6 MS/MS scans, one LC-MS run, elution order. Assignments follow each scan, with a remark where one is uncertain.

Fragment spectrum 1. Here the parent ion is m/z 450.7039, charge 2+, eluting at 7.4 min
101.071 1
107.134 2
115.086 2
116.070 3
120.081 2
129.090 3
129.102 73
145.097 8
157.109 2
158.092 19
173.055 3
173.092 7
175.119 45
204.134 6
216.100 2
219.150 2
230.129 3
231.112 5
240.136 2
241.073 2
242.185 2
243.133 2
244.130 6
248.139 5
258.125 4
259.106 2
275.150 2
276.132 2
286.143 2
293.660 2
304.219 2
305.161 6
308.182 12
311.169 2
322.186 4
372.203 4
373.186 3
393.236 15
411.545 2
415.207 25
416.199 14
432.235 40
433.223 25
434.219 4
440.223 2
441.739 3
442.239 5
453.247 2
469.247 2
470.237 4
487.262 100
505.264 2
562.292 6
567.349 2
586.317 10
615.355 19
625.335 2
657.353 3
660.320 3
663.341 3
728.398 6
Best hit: no reliable match
Observed mass: 899.393 Da

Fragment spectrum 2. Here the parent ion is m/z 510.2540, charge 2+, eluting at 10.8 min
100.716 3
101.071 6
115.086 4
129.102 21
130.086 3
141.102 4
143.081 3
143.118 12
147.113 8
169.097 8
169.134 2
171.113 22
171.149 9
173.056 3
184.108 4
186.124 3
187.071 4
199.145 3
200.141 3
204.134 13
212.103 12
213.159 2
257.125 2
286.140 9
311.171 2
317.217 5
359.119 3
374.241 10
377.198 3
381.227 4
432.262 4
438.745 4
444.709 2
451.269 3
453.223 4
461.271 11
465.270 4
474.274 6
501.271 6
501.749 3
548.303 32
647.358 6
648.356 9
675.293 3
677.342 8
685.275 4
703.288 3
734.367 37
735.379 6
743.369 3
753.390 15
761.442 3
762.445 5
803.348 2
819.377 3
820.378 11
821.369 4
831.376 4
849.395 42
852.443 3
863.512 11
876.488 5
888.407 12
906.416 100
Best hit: DGK(+42.01)ESSGKAV [90%]
Formula: C41H70N12O18
Backbone bonds with an ion: 7 of 9
Observed mass: 1018.493 Da
Peak labels: 143.12 [imm K(ac)], 171.11 [y2-H2O], 173.06 [b2], 317.22 [y3], 374.24 [y4], 461.27 [y5], 548.30 [y6], 675.29 [a7], 677.34 [y7], 685.28 [b7-H2O], 703.29 [b7], 831.38 [b8]

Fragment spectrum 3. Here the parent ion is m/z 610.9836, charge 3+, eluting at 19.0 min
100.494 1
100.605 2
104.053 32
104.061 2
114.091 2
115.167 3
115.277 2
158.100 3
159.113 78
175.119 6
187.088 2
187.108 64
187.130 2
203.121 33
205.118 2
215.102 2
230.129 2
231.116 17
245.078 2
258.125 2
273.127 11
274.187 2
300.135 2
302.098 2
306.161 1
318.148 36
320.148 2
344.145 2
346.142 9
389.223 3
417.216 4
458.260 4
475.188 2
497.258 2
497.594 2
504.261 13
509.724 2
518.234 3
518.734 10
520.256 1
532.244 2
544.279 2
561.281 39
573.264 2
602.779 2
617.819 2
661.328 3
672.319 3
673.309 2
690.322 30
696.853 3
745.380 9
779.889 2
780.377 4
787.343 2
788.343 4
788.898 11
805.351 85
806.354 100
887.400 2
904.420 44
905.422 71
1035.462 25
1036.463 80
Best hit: unassigned
Observed mass: 1829.929 Da
Part of the spectrum fits: SVMVDEGPTMR/2 at m/z 611.28, with 175.12 [y1], 187.11 [b2], 306.16 [y2], 318.15 [b3], 417.22 [b4], 504.26 [y4], 532.24 [b5], 561.28 [y5], 690.32 [y6], 805.35 [y7], 904.42 [y8], 1035.46 [y9]

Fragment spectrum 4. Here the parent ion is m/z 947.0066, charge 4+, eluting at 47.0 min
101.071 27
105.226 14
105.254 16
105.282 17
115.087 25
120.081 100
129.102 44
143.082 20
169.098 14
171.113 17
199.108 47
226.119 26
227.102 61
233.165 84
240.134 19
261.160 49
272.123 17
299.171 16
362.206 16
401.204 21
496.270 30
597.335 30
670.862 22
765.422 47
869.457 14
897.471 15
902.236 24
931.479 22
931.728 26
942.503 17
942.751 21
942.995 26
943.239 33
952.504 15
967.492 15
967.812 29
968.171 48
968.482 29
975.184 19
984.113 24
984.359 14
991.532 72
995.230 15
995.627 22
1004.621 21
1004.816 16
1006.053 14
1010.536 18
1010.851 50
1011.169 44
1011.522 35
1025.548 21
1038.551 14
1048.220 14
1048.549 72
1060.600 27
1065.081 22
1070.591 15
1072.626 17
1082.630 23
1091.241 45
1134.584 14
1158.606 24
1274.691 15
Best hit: unidentified
Observed mass: 3783.997 Da

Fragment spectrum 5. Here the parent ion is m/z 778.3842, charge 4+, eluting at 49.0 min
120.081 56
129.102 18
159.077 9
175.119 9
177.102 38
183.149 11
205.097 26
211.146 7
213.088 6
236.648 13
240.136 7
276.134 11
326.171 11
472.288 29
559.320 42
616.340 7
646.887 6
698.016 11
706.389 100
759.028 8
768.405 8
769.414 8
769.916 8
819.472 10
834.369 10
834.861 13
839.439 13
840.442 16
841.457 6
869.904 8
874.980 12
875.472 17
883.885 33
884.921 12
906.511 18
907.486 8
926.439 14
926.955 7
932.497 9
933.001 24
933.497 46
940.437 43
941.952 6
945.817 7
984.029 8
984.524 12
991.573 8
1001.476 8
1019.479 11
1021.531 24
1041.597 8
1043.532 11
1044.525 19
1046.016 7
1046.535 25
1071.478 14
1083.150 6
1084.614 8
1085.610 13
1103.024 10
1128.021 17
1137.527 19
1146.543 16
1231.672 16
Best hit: not identified
Observed mass: 3109.508 Da

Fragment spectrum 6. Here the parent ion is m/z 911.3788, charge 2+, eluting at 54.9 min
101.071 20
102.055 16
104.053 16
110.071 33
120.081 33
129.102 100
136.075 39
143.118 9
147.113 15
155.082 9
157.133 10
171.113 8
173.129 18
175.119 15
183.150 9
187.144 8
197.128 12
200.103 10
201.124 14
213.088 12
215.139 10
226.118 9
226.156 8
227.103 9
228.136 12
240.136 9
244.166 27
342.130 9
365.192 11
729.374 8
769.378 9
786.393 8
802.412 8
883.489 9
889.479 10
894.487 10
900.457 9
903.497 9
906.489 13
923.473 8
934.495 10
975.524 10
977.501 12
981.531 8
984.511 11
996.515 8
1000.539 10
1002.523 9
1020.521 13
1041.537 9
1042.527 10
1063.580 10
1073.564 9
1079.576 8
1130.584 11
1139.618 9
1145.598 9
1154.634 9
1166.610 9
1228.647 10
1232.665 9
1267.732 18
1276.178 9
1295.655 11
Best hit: no confident match
Observed mass: 1820.743 Da

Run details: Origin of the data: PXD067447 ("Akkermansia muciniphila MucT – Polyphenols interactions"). Biological source: Akkermansia muciniphila ATCC BAA-835. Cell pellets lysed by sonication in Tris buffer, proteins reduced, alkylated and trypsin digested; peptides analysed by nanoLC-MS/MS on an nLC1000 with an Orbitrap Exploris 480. Conditions of this sample: strain: MucT (ATCC BAA-835); material: cells; medium: basal medium; treatment: vehicle control; time: 12 h. Proteins were subjected to digestion with trypsin. Spectra were recorded on Orbitrap Exploris 480 using HCD fragmentation.